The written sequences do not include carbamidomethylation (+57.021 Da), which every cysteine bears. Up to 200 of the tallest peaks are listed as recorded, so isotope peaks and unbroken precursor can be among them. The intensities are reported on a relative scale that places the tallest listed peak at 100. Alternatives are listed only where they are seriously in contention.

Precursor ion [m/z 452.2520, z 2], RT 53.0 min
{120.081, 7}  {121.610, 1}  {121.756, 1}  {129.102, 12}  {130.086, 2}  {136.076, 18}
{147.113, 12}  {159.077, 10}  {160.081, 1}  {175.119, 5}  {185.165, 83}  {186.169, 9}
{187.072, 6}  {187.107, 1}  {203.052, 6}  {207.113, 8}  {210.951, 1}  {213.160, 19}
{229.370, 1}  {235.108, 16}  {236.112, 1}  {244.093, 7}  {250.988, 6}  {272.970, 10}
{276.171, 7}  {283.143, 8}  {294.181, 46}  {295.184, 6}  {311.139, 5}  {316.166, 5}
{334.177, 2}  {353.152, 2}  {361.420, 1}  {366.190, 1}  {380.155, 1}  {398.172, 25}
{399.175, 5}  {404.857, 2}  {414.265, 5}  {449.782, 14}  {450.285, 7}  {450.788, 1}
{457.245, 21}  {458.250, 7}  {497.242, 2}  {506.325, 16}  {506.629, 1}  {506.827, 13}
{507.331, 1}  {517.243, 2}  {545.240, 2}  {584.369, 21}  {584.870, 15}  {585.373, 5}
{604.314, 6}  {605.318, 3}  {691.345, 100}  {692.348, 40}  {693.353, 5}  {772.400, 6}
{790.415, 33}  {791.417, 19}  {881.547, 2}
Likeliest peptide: IVSFYFK 99%
PTMs: none; Formula: C47H66N8O10; Calculated mass: 902.4902 Da; Share of listed intensity explained: 76%; Backbone bonds with an ion: 6 of 6; Protein: Interferon gamma (IFNG, P01579); Location: 72-78; Protein's organism: Homo sapiens; Observed mass: 902.489 Da; Order not fixed by the main ion series: none
Fragment ions:
- 691.35: y5
- 185.17: a2
- 294.18: y2
- 692.35: y5 iso1
- 790.42: y6
- 398.17: int SFY
- 457.25: y3
- 791.42: y6 iso1
- 213.16: b2
- 136.08: imm. Y
- 235.11: int SF
- 147.11: y1
- 129.10: y1-18
- 186.17: a2 iso1
- 207.11: int SF-28
- 283.14: int FY-28
- 276.17: y2-18
- 458.25: y3 iso1
- 120.08: imm. F
- 604.31: y4
- 295.18: y2 iso1
- 772.40: y6-18
- 316.17: int VSF-18
- 399.18: int SFY iso1
- 693.35: y5 iso2
- 311.14: int FY
- 605.32: y4 iso1
- 130.09: y1-17
- 545.24: int SFYF
- 334.18: int VSF
- 497.24: int VSFY
- 236.11: int SF iso1
- 187.11: int VS

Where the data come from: The sample comes from Homo sapiens. Fragmentation was carried out by HCD.